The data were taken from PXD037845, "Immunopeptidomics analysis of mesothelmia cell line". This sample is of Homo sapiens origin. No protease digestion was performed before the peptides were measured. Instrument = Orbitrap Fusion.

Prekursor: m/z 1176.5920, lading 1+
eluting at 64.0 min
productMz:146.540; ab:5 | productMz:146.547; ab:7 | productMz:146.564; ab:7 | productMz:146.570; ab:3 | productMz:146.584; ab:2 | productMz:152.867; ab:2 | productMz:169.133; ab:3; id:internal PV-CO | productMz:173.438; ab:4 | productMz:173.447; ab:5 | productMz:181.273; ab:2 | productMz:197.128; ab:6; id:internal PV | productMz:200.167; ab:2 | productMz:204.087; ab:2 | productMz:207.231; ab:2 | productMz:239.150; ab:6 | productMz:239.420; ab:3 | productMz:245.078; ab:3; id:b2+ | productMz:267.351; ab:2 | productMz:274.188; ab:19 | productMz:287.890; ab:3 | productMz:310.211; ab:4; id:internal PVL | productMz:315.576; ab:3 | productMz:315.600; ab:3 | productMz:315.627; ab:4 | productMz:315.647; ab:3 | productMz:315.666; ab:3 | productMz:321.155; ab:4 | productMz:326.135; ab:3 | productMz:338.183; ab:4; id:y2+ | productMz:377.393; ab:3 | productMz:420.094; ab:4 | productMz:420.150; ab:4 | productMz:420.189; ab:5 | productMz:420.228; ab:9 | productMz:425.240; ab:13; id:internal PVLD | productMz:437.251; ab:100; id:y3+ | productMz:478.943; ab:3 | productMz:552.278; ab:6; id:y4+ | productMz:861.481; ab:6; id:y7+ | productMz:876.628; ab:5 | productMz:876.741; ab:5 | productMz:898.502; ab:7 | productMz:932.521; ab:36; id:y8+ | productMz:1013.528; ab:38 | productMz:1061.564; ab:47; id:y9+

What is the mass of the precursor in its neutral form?
Neutral mass: 1175.585 Da; formula: (m/z − 1.00728) × 1.

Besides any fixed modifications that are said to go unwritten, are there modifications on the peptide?
No modifications to list.

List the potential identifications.
DEAPVLDVRY
Match confidence: firm

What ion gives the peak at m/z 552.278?
Ion: y4+. m/z: 552.278. Corresponds to the last 4 residues (DVRY), charge 1+.

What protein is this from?
REST corepressor 1 (RCOR1, Q9UKL0), residues 472 to 481.

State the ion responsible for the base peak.
You are looking at y3+ at m/z 437.251, which corresponds to the last 3 residues (VRY), charge 1+.

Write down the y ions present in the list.
y2, y3, y4, y7, y8 and y9.